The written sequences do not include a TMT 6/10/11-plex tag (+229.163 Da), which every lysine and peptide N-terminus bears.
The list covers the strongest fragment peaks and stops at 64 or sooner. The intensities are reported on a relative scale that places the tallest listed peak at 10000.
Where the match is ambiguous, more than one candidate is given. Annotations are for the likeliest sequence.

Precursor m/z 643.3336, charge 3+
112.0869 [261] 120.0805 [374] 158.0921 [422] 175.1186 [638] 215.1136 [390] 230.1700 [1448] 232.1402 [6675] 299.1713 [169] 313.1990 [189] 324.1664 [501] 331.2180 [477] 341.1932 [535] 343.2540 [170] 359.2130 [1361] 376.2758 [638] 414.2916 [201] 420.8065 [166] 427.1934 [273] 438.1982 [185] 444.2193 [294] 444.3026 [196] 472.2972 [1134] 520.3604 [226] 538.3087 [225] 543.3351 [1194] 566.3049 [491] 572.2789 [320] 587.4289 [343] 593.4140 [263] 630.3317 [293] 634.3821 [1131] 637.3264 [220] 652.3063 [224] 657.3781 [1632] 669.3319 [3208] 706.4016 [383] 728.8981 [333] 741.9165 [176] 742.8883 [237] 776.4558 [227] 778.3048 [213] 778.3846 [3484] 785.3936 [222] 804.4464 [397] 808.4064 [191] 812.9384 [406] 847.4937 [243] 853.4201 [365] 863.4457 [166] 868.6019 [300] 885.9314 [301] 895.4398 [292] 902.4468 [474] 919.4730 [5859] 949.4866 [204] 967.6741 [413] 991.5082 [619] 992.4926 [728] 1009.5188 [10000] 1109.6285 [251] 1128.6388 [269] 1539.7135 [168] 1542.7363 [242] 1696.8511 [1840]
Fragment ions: y1 175.12, y2 232.14, y4 444.22, y6 572.28, y7 669.33, y10 1009.52, y15(2+) 785.39, b1 359.21, b2 472.30, b3 543.34, b4 657.38, b5 804.45, b6 919.47, b9(2+) 630.33, b12(2+) 742.89, b14 1696.85, y1-17 158.09, y2-17 215.11, y4-17 427.19, y7-17 652.31, y8-17 808.41, y9-17 895.44, y10-18 991.51, y10-17 992.49, b6-17 902.45, a1 331.22, a2 444.30, a5 776.46, precursor-18(3+) 637.33, internal-LAN 299.17, internal-PSR 341.19, internal-PGAPN[Deamidated] 438.20, internal-PSRPGA 566.30, R-17 immonium 112.09, F immonium 120.08, whole tag 230.17
Hits:
1. ELANFDPSRPGAPN[Deamidated]GR (99%)
Modified residues: deamidation on N14
Theoretical neutral mass: 1926.9751 Da
Error: +2.0 ppm
Bond coverage: 11 of 15
Protein's organism: Canis lupus
Stretches of unproven order: P7-R9, G11-A12, P13-N14

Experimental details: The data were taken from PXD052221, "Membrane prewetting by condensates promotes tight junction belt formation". Species: Canis lupus familiaris. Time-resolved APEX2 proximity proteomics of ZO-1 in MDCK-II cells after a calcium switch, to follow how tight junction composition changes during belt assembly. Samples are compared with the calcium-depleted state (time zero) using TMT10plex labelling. Recorded for this sample: strain: MDCK-II. Proteins were proteolysed with trypsin. What were the spectra measured on? Orbitrap Fusion Lumos.